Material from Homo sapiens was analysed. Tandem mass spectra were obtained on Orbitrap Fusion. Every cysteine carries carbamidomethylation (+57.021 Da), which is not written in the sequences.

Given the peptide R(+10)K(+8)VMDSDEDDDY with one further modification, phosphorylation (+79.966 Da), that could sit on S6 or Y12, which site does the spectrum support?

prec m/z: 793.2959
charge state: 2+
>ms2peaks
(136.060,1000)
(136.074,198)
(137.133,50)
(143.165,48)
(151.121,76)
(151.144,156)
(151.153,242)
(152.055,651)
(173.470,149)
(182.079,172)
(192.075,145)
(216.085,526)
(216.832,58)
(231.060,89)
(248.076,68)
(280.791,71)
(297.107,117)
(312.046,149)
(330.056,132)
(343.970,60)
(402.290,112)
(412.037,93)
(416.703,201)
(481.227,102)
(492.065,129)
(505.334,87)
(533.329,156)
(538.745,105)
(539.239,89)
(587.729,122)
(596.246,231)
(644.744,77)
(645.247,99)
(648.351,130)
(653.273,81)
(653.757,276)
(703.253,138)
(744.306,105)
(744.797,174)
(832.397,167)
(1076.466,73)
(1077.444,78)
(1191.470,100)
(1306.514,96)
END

y1 at 182.079, y2 at 297.107 and b9^2+ at 587.729 can be explained by S6 but not by Y12. The modification sits at S6, so the peptide is R(+10)K(+8)VMDS(ph)DEDDDY.

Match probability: 0.99
Assigned peaks: y1 (182.079), y2 (297.107), b3 (402.290), b4 (533.329), b5 (648.351), b9^2+ (587.729), b10^2+ (645.247), b7-H3PO4 (832.397), b7-H3PO4^2+ (416.703), b8-H3PO4^2+ (481.227), b9-H3PO4 (1076.466), b9-H3PO4^2+ (538.745), b10-H3PO4 (1191.470), b10-H3PO4^2+ (596.246), b11-H3PO4 (1306.514), b11-H3PO4^2+ (653.757), a4 (505.334), parent-H3PO4^2+ (744.306), immonium Y (136.074), b9-H3PO4^2+ isotope (539.239), parent-H3PO4^2+ isotope (744.797)